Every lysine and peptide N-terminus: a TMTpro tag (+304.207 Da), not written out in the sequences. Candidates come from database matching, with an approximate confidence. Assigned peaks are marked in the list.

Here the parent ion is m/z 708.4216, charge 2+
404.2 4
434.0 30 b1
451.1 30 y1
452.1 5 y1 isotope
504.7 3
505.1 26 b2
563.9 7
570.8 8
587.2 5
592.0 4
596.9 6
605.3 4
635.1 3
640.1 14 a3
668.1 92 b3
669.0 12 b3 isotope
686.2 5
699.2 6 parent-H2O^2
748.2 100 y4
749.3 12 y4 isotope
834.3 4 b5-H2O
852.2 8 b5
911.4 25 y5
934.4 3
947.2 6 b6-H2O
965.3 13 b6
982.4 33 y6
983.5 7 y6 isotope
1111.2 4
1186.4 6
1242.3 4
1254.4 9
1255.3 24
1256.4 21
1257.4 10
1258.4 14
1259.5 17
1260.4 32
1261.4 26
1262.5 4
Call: EAYPSIK
Match probability: 98%
Formula: C53[13C]14H108N10[15N]4O18; Theoretical neutral mass: 1414.8317 Da; Explained intensity: 65%; Backbone bonds with an ion: 5 of 6

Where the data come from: Organism(s): Bacillus phage SPO1. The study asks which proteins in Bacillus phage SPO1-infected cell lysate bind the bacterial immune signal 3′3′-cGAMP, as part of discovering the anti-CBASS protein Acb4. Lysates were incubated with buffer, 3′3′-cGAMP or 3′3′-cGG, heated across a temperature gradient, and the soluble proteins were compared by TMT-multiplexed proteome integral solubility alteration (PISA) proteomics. Conditions of this sample: material: phage-infected cell lysate; extract: soluble protein after heat treatment (PISA); multiplexed conditions: buffer control, 3′3′-cGAMP 200 µM, 3′3′-cGG 200 µM; heat gradient 48–58 °C. Digested with trypsin. For these measurements the instrument was Orbitrap Eclipse and fragmentation was done by CID. MS2 resolution: low (0.5 m/z tolerance).